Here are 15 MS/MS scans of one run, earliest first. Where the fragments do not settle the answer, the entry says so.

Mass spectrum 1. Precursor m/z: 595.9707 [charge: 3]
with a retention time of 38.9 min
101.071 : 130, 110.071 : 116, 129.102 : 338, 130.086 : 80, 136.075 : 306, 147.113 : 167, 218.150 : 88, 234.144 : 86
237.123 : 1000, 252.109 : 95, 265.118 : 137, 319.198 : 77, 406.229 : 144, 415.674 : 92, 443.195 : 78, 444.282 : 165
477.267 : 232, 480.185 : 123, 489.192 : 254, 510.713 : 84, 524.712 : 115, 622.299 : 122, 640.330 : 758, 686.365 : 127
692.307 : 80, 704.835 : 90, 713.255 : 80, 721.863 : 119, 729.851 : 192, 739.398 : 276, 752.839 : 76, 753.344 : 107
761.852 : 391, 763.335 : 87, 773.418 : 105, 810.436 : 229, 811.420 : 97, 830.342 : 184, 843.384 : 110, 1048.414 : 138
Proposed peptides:
* ETIAKPSGNN(deam)SNQPLSK - 45%
* ETIAKPSGN(deam)NSNQPLSK - 35%
Interpreted peaks (first sequence): 101.071 immonium Q, 129.102 y1-18, 130.086 y1-17, 147.113 y1, 234.144 y2, 444.282 y4, 622.299 y12^2+, 721.863 y14^2+, 773.418 y7

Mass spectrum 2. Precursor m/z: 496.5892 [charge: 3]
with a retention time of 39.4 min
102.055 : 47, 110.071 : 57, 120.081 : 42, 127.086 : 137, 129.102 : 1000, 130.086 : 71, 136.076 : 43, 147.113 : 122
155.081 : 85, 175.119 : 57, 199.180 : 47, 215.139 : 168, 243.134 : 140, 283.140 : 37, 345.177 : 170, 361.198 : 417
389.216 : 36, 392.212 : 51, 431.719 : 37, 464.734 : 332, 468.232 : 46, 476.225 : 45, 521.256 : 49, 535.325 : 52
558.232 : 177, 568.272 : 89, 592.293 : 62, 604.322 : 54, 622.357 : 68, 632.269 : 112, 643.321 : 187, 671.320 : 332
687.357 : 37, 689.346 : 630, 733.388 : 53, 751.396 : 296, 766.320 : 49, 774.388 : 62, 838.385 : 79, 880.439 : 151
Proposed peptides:
* M(ox)NLS(-h2o)NLKPAEGSTK - 80%
Interpreted peaks: 102.055 immonium E, 129.102 y1-18, 130.086 y1-17, 147.113 y1, 345.177 y7^2+, 392.212 y4, 521.256 y5, 558.232 b5, 592.293 y6, 643.321 a6, 671.320 b6, 689.346 y7

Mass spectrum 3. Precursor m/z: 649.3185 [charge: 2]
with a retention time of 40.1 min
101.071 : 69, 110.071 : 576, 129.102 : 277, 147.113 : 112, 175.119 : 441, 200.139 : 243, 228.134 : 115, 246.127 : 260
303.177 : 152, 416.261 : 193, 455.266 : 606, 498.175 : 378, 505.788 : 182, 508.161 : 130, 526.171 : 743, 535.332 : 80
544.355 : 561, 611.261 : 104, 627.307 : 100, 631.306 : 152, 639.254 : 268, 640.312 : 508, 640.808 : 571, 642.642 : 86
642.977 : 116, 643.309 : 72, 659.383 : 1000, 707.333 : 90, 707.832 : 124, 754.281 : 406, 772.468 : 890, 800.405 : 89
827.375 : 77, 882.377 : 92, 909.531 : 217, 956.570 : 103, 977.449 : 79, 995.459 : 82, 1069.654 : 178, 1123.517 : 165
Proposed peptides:
* C(pyrocam)GSTHIDKLQR - 70%
Interpreted peaks: 101.071 immonium Q, 110.071 immonium H, 175.119 y1, 303.177 y2, 416.261 y3, 455.266 y7^2+, 498.175 a5, 505.788 y8^2+, 508.161 b5-18, 526.171 b5, 544.355 y4, 611.261 a6, 639.254 b6, 640.312 precursor-18^2+, 640.808 precursor-17^2+, 659.383 y5, 754.281 b7, 772.468 y6, 882.377 b8, 909.531 y7, 977.449 b9-18, 995.459 b9, 1123.517 b10

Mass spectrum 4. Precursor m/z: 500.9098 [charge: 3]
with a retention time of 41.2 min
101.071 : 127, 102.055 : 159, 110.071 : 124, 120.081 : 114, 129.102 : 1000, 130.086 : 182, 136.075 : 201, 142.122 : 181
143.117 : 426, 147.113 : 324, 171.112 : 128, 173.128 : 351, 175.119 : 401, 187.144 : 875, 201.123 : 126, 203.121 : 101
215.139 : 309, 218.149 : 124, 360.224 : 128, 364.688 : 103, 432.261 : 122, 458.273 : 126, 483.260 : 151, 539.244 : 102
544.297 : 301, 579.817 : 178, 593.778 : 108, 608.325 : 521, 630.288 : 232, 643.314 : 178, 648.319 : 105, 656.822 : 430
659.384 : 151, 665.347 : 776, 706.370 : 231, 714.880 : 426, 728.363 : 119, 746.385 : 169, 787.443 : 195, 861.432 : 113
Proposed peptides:
* GLAED(-h2o)ATDEEKAAAK - 35%
* GLAEDAT(-h2o)DEEKAAAK - 30%
* GLAE(-h2o)DATDEEKAAAK - 20%
Interpreted peaks (first sequence): 102.055 immonium E, 129.102 y1-18, 130.086 y1-17, 143.117 a2, 147.113 y1, 171.112 b2, 201.123 y2-17, 218.149 y2, 360.224 y4, 539.244 b6, 630.288 y12^2+, 861.432 y8

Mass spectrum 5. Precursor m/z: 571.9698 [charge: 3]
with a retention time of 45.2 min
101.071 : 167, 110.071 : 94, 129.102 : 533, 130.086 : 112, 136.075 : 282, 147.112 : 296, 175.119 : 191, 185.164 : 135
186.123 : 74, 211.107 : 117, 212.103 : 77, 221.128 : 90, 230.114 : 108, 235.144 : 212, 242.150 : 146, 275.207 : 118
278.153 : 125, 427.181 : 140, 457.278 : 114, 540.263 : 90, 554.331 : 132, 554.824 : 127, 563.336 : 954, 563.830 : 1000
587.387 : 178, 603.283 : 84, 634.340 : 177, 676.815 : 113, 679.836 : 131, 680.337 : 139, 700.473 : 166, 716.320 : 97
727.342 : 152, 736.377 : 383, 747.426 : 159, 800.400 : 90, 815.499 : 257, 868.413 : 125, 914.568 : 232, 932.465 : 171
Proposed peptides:
* LN(-nh3)GTNKEQVIEETKK - 25%
* LNGTN(-nh3)KEQVIEETKK - 10%
* LNGTNKEQ(-nh3)VIEETKK - 5%
Interpreted peaks (first sequence): 101.071 immonium Q, 129.102 y1-18, 130.086 y1-17, 147.112 y1, 211.107 b2, 275.207 y2, 634.340 y5, 747.426 y6, 868.413 b8

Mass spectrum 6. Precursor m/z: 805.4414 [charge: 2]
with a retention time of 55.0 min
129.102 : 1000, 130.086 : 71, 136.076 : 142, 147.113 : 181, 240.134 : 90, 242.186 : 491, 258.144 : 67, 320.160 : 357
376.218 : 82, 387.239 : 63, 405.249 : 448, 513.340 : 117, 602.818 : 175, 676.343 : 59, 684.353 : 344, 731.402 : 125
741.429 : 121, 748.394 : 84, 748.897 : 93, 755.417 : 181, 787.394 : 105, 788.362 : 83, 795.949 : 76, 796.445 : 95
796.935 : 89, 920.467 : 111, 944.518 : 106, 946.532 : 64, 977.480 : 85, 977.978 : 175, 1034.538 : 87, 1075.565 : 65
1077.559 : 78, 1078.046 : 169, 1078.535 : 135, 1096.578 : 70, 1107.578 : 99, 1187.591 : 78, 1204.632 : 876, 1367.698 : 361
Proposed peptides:
* IKYPYNVNQLTQK selected as M+1 - 99%
Interpreted peaks: 129.102 y1-18, 130.086 y1-17, 136.076 immonium Y, 147.113 y1, 242.186 b2, 258.144 y2-17, 376.218 y3, 387.239 b3-18, 405.249 b3, 602.818 y10^2+, 684.353 y11^2+, 731.402 y6, 748.394 y12^2+, 748.897 y12^2+ isotope, 944.518 y8, 1107.578 y9, 1204.632 y10, 1367.698 y11

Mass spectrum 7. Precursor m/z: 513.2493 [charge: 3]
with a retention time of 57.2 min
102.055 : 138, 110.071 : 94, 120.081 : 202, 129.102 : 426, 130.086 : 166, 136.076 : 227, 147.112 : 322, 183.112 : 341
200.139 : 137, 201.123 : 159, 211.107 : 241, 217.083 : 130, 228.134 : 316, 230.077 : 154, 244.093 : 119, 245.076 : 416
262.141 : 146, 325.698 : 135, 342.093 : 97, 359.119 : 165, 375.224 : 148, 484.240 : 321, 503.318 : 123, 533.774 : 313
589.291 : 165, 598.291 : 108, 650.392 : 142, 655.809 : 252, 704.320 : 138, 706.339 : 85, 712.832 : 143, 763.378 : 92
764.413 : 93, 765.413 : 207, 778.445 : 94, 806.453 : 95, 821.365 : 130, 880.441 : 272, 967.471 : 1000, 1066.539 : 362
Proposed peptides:
* LNN(deam)EVSDDFKLDK - 98%
Interpreted peaks: 102.055 immonium E, 120.081 immonium F, 129.102 y1-18, 130.086 y1-17, 147.112 y1, 200.139 a2, 211.107 b2-17, 217.083 internal N(deam)E-28, 228.134 b2, 230.077 internal NN(deam), 245.076 internal N(deam)E, 262.141 y2, 325.698 y5^2+, 359.119 internal NN(deam)E, 375.224 y3, 484.240 y8^2+, 503.318 y4, 533.774 y9^2+, 589.291 y10-18^2+, 598.291 y10^2+, 650.392 y5, 655.809 y11^2+, 704.320 y12-17^2+, 712.832 y12^2+, 765.413 y6, 880.441 y7, 967.471 y8, 1066.539 y9

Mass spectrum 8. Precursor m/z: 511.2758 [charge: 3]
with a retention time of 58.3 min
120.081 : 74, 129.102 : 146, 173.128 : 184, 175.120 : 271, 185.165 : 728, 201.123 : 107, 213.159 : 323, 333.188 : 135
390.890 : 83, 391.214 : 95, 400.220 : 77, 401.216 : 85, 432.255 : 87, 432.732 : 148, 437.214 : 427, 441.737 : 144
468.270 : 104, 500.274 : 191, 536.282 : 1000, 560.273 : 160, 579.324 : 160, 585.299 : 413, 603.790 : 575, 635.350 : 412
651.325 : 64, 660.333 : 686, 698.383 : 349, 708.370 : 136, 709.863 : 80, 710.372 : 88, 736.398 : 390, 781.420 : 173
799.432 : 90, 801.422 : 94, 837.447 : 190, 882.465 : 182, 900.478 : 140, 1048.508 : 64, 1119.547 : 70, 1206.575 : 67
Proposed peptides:
* LVLSAD(-h2o)DKEFVGTR - 45%
* LVLSADD(-h2o)KEFVGTR - 45%
Interpreted peaks (first sequence): 120.081 immonium F, 173.128 internal LS-28, 175.120 y1, 185.165 a2, 201.123 internal LS, 213.159 b2, 333.188 y3, 432.255 y4, 560.273 y10^2+, 579.324 y5, 603.790 y11^2+, 651.325 y12-18^2+, 660.333 y12^2+, 708.370 y6, 709.863 y13^2+, 1048.508 y9, 1119.547 y10, 1206.575 y11

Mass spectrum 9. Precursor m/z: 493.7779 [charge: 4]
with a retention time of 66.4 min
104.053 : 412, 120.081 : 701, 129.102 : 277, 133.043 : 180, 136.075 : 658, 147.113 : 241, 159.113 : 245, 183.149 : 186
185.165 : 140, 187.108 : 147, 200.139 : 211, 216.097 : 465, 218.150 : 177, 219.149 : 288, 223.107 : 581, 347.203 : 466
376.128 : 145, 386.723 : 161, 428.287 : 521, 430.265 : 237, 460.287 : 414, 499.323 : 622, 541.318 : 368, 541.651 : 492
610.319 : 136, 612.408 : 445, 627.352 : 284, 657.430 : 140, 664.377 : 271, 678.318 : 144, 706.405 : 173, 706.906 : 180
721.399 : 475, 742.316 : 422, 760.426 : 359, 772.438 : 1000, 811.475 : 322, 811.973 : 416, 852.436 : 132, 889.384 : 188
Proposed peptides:
* VSYPIYHIN(deam)NIVKPVSK - 25%
* VSYPIYHINN(deam)IVKPVSK - 20%
* VSYPIYHINNIVKPVSK selected as M+1 - 15%
Interpreted peaks (first sequence): 129.102 y1-18, 136.075 immonium Y, 147.113 y1, 159.113 a2, 187.108 b2, 430.265 y4, 541.651 y14^3+, 657.430 y6, 706.906 y12^2+, 811.973 y14^2+

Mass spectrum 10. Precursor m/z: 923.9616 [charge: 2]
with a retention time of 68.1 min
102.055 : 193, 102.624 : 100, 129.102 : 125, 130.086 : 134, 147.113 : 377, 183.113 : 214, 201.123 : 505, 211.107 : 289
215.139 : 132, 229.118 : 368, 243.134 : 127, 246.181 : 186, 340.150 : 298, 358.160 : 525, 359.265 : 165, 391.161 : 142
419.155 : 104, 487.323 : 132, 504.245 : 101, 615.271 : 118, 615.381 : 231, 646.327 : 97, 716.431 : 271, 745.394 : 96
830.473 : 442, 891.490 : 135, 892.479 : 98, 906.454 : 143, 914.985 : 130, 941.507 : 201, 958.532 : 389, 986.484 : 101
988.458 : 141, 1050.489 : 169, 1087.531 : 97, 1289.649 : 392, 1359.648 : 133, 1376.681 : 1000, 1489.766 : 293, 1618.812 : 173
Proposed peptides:
* EVELSD(-h2o)AYQNTGAQLVK - 85%
Interpreted peaks: 102.055 a1, 129.102 y1-18, 130.086 y1-17, 147.113 y1, 201.123 a2, 211.107 b2-18, 215.139 internal EL-28, 229.118 b2, 243.134 internal EL, 246.181 y2, 340.150 b3-18, 358.160 b3, 359.265 y3, 419.155 internal SD(-h2o)AY, 487.323 y4, 615.381 y6, 716.431 y7, 830.473 y8, 941.507 y9-17, 958.532 y9, 1289.649 y12, 1359.648 y13-17, 1376.681 y13, 1489.766 y14, 1618.812 y15

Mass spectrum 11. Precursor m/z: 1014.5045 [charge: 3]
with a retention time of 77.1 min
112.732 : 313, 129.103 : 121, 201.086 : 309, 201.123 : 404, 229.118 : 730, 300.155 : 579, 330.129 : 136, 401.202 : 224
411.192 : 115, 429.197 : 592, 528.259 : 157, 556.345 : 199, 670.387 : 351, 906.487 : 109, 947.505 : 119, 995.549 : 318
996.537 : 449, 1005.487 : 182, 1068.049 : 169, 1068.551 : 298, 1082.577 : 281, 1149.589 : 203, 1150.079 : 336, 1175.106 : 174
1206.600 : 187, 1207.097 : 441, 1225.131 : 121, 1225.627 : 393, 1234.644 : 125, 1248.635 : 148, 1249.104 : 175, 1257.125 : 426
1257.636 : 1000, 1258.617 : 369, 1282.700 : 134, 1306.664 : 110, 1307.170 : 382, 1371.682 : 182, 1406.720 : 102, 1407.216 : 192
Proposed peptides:
* VEAEVTNYNQM(ox)VLNHSISPLDNPAQIK selected as M+1 - 80%
Interpreted peaks: 129.103 y1-18, 201.086 internal EA, 201.123 a2, 229.118 b2, 300.155 b3, 330.129 internal EAE, 401.202 a4, 411.192 b4-18, 429.197 b4, 556.345 y5, 670.387 y6, 995.549 y9, 1068.049 y19^2+, 1068.551 y19^2+ isotope, 1082.577 y10, 1149.589 y20^2+, 1206.600 y21^2+, 1207.097 y21^2+ isotope, 1225.131 y22-64^2+, 1225.627 y22-64^2+ isotope, 1257.125 y22^2+, 1257.636 y22^2+ isotope, 1282.700 y12, 1306.664 y23^2+, 1307.170 y23^2+ isotope

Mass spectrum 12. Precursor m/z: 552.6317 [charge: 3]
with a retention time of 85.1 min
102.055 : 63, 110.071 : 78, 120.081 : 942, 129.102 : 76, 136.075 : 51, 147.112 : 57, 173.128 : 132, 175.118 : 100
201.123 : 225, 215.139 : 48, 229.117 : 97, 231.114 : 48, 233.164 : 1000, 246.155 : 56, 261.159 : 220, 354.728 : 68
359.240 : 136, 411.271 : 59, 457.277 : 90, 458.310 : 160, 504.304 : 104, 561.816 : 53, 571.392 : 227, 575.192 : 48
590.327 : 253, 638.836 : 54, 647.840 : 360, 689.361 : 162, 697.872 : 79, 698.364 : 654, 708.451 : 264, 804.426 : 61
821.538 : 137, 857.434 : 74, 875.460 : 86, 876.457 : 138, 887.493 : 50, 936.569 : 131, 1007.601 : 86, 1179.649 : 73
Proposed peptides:
* FITN(deam)GDADIHLVLAR - 50%
* FITN(deam)GDADLHLVLAR - 50%
Interpreted peaks (first sequence): 110.071 immonium H, 120.081 immonium F, 175.118 y1, 201.123 internal DI-28, 215.139 internal IT, 229.117 internal DI, 233.164 a2, 246.155 y2, 261.159 b2, 354.728 y6^2+, 359.240 y3, 411.271 y7^2+, 458.310 y4, 504.304 y9^2+, 561.816 y10^2+, 571.392 y5, 590.327 y11^2+, 638.836 y12-18^2+, 647.840 y12^2+, 689.361 y13-18^2+, 698.364 y13^2+, 708.451 y6, 821.538 y7, 936.569 y8, 1007.601 y9, 1179.649 y11

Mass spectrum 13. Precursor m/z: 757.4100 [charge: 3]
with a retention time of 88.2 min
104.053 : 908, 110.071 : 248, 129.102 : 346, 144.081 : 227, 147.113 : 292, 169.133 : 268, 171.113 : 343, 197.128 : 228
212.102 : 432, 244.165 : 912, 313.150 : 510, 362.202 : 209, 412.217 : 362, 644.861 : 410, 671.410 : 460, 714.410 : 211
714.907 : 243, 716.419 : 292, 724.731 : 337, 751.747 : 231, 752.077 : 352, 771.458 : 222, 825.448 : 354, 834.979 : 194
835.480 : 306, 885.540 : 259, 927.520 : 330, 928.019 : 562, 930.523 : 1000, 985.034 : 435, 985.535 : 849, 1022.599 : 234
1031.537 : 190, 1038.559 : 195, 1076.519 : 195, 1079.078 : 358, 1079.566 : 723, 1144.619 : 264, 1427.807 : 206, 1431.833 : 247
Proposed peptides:
* LGMN(deam)GQQIALVLDKQTDSLPK - 95%
Interpreted peaks: 104.053 immonium M, 129.102 y1-18, 147.113 y1, 171.113 b2, 244.165 y2, 714.410 y13^2+, 714.907 y13^2+ isotope, 834.979 y15^2+, 835.480 y15^2+ isotope, 927.520 y17^2+, 928.019 y17^2+ isotope, 985.034 y18^2+, 985.535 y18^2+ isotope, 1031.537 y9, 1144.619 y10, 1427.807 y13

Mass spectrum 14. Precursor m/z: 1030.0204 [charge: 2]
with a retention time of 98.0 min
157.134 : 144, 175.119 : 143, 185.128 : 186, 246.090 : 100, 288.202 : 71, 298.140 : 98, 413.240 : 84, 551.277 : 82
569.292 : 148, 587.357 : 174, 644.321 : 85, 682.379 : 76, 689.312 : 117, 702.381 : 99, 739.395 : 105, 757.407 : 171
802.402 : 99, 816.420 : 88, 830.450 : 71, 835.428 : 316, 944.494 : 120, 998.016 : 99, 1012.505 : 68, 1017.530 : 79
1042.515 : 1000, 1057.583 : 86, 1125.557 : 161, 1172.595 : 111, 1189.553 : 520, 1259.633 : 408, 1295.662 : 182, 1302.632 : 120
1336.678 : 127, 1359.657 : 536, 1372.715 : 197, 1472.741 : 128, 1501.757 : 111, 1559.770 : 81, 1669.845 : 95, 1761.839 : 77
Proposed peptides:
* AIIDSSLGIM(ox)PENN(deam)GEIIR - 98%
Interpreted peaks: 157.134 a2, 175.119 y1, 185.128 b2, 288.202 y2, 413.240 b4, 569.292 b6-18, 587.357 y5, 682.379 b7-18, 702.381 y6, 739.395 b8-18, 757.407 b8, 816.420 y7, 1017.530 b10, 1042.515 y9, 1125.557 y10-64, 1189.553 y10, 1295.662 y12-64, 1302.632 y11, 1359.657 y12, 1472.741 y13, 1559.770 y14, 1761.839 y16

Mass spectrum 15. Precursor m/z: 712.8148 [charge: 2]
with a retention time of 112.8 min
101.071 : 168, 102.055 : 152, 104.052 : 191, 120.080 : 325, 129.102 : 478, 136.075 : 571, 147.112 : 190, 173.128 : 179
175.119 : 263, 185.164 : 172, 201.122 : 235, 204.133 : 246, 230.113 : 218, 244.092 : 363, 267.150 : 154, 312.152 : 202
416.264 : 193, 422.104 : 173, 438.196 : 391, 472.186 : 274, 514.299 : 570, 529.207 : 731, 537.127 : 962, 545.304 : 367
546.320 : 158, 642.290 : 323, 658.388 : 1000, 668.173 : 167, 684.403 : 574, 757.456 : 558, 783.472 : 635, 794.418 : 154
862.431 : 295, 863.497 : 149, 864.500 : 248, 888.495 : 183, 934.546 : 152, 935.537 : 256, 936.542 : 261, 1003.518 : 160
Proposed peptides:
* C(pyrocam)DYDMVLEQLR - 70%
Interpreted peaks: 101.071 immonium Q, 102.055 immonium E, 104.052 immonium M, 136.075 immonium Y, 175.119 y1, 416.264 y3, 422.104 b3, 537.127 b4, 545.304 y4, 658.388 y5, 668.173 b5, 757.456 y6, 888.495 y7, 1003.518 y8

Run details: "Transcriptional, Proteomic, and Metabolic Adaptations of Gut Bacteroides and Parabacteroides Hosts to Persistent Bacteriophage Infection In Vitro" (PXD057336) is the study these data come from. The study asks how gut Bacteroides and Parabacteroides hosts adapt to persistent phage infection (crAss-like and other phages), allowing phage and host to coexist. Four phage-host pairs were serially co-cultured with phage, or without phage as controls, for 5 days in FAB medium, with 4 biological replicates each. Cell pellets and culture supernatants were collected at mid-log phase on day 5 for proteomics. Enzyme used for proteolysis: trypsin. The mass spectrometer used was Orbitrap Exploris 480, with HCD as the fragmentation method.